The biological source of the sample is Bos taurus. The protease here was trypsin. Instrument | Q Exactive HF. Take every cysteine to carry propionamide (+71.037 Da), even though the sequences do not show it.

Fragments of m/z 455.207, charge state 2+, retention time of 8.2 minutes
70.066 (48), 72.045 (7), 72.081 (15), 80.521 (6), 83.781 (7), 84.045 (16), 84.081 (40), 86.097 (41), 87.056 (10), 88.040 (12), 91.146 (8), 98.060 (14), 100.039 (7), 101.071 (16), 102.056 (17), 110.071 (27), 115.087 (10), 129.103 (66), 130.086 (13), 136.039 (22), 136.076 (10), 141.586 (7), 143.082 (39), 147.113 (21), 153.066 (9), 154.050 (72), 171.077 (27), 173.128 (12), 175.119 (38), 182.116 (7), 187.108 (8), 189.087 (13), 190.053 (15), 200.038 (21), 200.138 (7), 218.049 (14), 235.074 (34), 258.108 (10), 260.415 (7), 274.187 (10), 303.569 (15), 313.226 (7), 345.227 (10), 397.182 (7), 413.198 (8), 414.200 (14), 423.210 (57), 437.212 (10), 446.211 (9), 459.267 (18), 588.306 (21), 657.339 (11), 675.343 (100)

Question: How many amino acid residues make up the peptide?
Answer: 8 residues long.

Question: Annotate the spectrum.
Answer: 175.119 -> y1 +R | 274.187 -> y2 +V | 345.227 -> y3 +A | 459.267 -> y4 +N | 588.306 -> y5 +E | 675.343 -> y6 +S | 235.074 -> b2 +SM[Oxidation] | 657.339 -> y6-H2O | 171.077 -> b2-CH4SO | 258.108 -> b3-CH4SO | 423.210 -> precursor-CH4SO++ | 414.200 -> internal ENAV | 72.081 -> immonium V | 84.045 -> immonium E-H2O | 87.056 -> immonium N | 102.056 -> immonium E

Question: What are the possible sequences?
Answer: SM[Oxidation]SENAVR - 0.99

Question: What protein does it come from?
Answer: Mitochondrial fission factor (MFF, Q3ZCD8), residues 129 to 136; it is shared, with other genes numbering 1.

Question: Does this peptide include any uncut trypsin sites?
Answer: Zero missed sites.

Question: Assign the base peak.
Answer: Ion: y6. m/z: 675.343. Corresponds to the last 6 residues (SENAVR), charge 1+.